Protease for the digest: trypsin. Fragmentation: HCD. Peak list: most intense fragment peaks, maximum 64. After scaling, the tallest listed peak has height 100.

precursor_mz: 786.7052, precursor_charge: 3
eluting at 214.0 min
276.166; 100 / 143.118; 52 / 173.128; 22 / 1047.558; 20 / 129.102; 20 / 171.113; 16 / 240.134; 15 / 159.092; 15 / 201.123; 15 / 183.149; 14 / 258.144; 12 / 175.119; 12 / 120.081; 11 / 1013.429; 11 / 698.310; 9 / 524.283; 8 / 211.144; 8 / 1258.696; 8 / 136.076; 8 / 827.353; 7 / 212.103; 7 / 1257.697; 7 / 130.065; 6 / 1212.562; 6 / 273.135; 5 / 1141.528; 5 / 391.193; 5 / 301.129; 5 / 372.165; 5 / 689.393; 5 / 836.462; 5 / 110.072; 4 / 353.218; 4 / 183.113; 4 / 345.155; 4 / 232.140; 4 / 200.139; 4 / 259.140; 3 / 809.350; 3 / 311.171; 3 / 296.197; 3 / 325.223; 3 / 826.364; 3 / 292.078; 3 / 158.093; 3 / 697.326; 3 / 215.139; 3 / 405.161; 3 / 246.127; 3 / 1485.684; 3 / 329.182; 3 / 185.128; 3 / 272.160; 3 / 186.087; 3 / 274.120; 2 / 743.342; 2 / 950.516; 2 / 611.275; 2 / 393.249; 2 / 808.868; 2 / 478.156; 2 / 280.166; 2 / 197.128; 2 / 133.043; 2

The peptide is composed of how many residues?
Residues: 20.

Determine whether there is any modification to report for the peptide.
Yes (carbamidomethylation on C9 and deamidation on N18).

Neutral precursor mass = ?
Applying (m/z − 1.00728) × 3 yields 2357.094 Da.

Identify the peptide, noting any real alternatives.
1. GISLANWMC[Carbamidomethyl]LAKWESGYN[Deamidated]TR, very strong

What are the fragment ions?
imm C(cam) = 133.04 | imm Y = 136.08 | a2 = 143.12 | y1-NH3 = 158.09 | imm W = 159.09 | b2 = 171.11 | int IS-CO = 173.13 | y1 = 175.12 | int IS-H2O = 183.11 | int LA = 185.13 | int AN = 186.09 | int AK = 200.14 | int IS = 201.12 | b3-H2O = 240.13 | int C[Carbamidomethyl]L-CO = 246.13 | b3 = 258.14 | y2-NH3 = 259.14 | int SLA = 272.16 | int NW-CO = 273.14 | int C[Carbamidomethyl]L = 274.12 | y2 = 276.17 | int MC[Carbamidomethyl] = 292.08 | int NW = 301.13 | b4-H2O = 353.22 | int ANW = 372.17 | y3 = 391.19 | int MC[Carbamidomethyl]L = 405.16 | int WMC[Carbamidomethyl] = 478.16 | y5 = 611.28 | y6 = 698.31 | y12++ = 743.34 | y13++ = 808.87 | y7 = 827.35 | y8 = 1013.43 | y9 = 1141.53 | y10 = 1212.56 | y12 = 1485.68